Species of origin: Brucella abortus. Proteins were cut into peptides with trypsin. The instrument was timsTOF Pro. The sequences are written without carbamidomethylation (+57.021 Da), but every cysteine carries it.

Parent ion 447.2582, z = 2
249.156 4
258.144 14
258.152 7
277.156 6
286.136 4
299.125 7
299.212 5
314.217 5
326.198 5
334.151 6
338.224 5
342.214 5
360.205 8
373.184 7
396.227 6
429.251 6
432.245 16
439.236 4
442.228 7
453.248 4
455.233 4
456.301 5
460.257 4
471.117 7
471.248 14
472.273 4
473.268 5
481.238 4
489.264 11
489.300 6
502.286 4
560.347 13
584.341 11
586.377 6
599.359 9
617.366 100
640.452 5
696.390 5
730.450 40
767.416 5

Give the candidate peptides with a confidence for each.
#1 YLGKGVEK	very high

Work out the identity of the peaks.
617.366 y6; 730.450 y7; 432.245 y4; 258.144 y2-H2O; 560.347 y5; 599.359 y6-H2O; 277.156 b2; 299.212 internal LGK; 342.214 internal GKGV

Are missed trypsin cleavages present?
1 (after K4).

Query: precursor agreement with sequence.
Calculated m/z 447.2582 implies an error of 0.0 ppm.